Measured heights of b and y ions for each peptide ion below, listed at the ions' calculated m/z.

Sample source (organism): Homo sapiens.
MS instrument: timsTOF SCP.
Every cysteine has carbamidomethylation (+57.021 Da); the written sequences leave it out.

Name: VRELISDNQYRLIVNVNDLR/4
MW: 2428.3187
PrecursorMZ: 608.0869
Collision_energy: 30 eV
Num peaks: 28
288.203 61 y2
306.197 47 b5^2
385.219 30 b3
403.230 79 y3
407.227 35 b7^2
415.230 92 y7^2
464.248 48 b8^2
498.303 74 b4
517.273 87 y4
528.278 27 b9^2
606.365 47 y10^2
611.388 35 b5
616.341 25 y5
687.860 100 b11^2
687.896 19 y11^2
698.420 37 b6
730.384 35 y6
744.402 54 b12^2
751.926 64 y12^2
800.944 56 b13^2
808.947 24 y13^2
813.446 27 b7
829.453 18 y7
850.478 35 b14^2
907.500 34 b15^2
909.977 41 y15^2
927.489 26 b8
942.537 28 y8

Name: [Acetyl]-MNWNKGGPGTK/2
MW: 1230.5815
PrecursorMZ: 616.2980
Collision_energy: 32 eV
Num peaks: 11
248.160 22 y2
288.101 91 b2
402.235 73 y4
459.256 54 y5
474.181 25 b3
516.278 100 y6
588.224 30 b4
644.373 41 y7
758.416 64 y8
830.361 33 b7
944.495 22 y9

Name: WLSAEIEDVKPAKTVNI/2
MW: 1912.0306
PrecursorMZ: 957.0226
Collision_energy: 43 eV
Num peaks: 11
300.171 31 b2
387.203 86 b3
458.240 65 b4
587.282 35 b5
645.393 45 y6
742.446 87 y7
829.409 73 b7
870.541 68 y8
944.436 100 b8
1084.636 41 y10
1339.689 86 b12

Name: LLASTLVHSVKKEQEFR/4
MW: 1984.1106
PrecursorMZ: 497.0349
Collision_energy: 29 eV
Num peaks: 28
226.119 7 y3^2
227.175 10 b2
290.148 5 y4^2
298.213 10 b3
322.187 24 y2
385.245 6 b4
418.717 14 y6^2
451.230 17 y3
482.764 37 y7^2
486.292 8 b5
511.306 3 b10^2
532.298 13 y8^2
575.814 37 y9^2
579.289 23 y4
644.344 100 y10^2
693.878 37 y11^2
708.331 25 y5
750.420 25 y12^2
800.944 31 y13^2
832.473 8 b15^2
836.426 57 y6
844.460 36 y14^2
879.979 22 y15^2
936.521 3 y16^2
964.521 31 y7
1063.589 16 y8
1150.621 7 y9
1287.680 2 y10

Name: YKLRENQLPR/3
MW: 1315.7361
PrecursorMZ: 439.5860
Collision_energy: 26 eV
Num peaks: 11
272.172 41 y2
385.256 31 y3
456.754 22 y7^2
513.296 100 y8^2
513.314 5 y4
523.293 24 b8^2
561.351 14 b4
577.344 64 y9^2
627.357 18 y5
690.393 16 b5
756.400 13 y6

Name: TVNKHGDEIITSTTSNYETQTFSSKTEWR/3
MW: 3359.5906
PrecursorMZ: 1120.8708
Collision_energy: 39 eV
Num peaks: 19
315.166 28 b3
361.198 33 y2
443.261 100 b4
490.241 32 y3
580.320 72 b5
591.289 12 y4
637.342 32 b6
752.369 92 b7
806.416 70 y6
881.411 32 b8
893.448 54 y7
931.450 87 b17^2
932.429 63 y15^2
994.495 32 b9
1076.993 49 y18^2
1107.579 63 b10
1110.524 79 b20^2
1141.564 28 y9
1391.146 61 y24^2